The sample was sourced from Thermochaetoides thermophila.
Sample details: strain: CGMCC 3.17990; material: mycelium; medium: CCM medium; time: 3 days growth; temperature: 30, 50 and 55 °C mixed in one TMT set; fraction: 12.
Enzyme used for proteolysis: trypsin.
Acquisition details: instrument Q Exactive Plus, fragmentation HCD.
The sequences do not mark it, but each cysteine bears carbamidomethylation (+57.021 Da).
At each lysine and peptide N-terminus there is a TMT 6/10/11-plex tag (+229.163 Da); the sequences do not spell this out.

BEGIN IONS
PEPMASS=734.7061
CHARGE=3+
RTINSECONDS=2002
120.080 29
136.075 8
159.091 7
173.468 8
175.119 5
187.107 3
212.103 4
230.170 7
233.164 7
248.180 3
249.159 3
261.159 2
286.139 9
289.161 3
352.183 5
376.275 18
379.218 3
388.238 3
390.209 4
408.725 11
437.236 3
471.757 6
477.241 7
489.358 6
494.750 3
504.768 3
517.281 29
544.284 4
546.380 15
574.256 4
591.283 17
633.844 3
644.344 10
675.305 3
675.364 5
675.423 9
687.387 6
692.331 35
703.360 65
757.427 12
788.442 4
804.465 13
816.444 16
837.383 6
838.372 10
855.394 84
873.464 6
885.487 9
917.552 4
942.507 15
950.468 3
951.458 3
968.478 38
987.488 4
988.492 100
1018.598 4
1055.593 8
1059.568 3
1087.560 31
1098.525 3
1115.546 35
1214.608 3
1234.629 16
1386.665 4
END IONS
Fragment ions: b7 988.492 | y7 855.394 | b4 703.360 | y8 968.478 | y6 692.331 | y9 1115.546 | b8 1087.560 | imm F 120.080 | b3 517.281 | y5 591.283 | b9 1234.629 | b5 816.444 | y7-NH3 838.372 | LGD internal 286.139 | imm Y 136.075 | imm W 159.091 | FI-CO internal 233.164 | whole tag 230.170 | y4 477.241 | b6 873.464 | y7-H2O 837.383 | y1 175.119 | a4 675.364 | y12 1386.665 | y5-NH3 574.256 | y3 390.209 | y6-NH3 675.305 | y8-NH3 951.458 | y2 289.161 | y10 1214.608 | y9-NH3 1098.525 | b2 388.238 | a8 1059.568 | y8-H2O 950.468 | FI internal 261.159
Peptide call: SAEWLGDVFIYTNSTNR, very strong
Chemical formula: C96[13C]4H149N24[15N]O31
Theoretical neutral mass: 2201.0956 Da
Error: +0.4 ppm
From protein: Coatomer subunit beta' (CTHT_0037490, G0S7Y9)
Position in protein: 525-541
Protein's organism: Chaetomium thermophilum